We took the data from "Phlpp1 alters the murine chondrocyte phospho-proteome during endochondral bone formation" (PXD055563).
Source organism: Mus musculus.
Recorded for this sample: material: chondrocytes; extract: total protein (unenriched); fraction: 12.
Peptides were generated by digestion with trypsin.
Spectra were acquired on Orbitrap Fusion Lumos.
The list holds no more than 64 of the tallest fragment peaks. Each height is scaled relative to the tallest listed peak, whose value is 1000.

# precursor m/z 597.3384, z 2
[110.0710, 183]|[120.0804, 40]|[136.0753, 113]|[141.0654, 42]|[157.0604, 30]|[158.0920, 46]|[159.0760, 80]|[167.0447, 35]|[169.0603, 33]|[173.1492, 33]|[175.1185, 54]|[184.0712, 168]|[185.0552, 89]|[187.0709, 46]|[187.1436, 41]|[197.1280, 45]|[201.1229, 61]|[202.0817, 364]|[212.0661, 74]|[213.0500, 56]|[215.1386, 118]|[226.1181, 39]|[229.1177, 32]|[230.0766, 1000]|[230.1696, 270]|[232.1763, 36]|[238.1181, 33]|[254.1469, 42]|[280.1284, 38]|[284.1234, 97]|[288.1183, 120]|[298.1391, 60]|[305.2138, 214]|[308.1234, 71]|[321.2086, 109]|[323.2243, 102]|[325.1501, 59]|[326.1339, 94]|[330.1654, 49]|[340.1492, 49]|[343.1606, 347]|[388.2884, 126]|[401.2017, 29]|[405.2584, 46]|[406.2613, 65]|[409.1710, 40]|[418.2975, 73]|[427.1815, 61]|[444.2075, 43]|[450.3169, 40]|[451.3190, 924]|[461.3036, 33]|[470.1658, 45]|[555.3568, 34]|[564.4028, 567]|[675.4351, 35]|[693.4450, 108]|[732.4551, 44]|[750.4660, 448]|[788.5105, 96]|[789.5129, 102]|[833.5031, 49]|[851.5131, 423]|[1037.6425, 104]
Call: NDITGELK(tmtpro), 99%
Molecular formula: C45[13C]7H89N11[15N]2O18; Calculated monoisotopic mass: 1192.6624 Da; Intensity explained: 69%; Backbone bonds with an ion: 6 of 7; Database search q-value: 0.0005; Source protein: NAD(P)H dehydrogenase [quinone] 1 (Nqo1, Q64669); Residues: 54-61; Measured neutral mass: 1192.662 Da; Order not shown by the fragments: N1-D2
Matched peaks:
230.08	b2
451.32	y1
564.40	y2
750.47	y4
851.51	y5
202.08	a2
343.16	b3
305.21	whole tag
288.12	int. TGE
215.14	int. IT
693.45	y3
326.13	b3-NH3
159.08	int. TG
212.07	b2-H2O
201.12	int. DI-CO
427.18	b4-NH3
325.15	b3-H2O
213.05	b2-NH3
833.50	y5-H2O
330.17	int. DIT
187.07	int. GE
197.13	int. IT-H2O
732.46	y4-H2O
444.21	b4
141.07	int. TG-H2O
187.14	int. IT-CO
675.44	y3-H2O
169.06	int. GE-H2O
229.12	int. DI
401.20	int. ITGE